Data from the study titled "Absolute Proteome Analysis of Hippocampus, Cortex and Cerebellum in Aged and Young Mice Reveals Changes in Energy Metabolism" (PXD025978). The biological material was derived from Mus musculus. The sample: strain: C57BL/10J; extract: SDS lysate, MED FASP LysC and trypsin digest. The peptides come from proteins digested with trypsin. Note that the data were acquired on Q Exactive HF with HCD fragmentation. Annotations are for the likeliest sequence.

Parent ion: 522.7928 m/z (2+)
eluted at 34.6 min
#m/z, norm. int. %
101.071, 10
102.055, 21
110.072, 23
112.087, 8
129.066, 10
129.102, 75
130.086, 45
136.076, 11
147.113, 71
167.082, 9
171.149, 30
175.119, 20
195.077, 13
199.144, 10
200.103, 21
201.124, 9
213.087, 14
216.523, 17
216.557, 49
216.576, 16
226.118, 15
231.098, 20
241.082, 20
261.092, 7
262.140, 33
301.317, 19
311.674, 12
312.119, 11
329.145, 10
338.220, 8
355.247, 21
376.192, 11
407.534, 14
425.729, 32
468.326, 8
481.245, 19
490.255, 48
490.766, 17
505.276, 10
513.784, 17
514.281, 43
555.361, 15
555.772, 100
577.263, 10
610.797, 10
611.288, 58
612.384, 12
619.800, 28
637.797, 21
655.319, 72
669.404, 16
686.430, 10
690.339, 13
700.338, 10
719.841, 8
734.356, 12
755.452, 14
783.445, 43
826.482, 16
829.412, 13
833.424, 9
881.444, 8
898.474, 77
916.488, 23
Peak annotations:
m/z 898.474: b9
m/z 129.102: y1-H2O
m/z 147.113: y1
m/z 130.086: y1-NH3
m/z 783.445: b8
m/z 514.281: precursor-NH3²⁺
m/z 262.140: y2
m/z 171.149: a2
m/z 355.247: b3
m/z 513.784: precursor-H2O²⁺
m/z 669.404: b7
m/z 555.361: b5
m/z 755.452: a8
m/z 690.339: y7
m/z 829.412: y8-NH3
m/z 612.384: b6
m/z 577.263: y6
m/z 199.144: b2
m/z 112.087: R-NH3 immonium
m/z 881.444: b9-NH3
m/z 468.326: b4
m/z 338.220: b3-NH3
Hits:
- VVRISGGNDK - 99%
Formula: C43H77N15O15
Calculated mass: 1043.5724 Da
Precursor mass error: -1.3 ppm
Matched intensity: 40%
Bond coverage: 8 of 9
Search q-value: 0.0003
Observed mass: 1043.571 Da
Residues the ladder does not order: none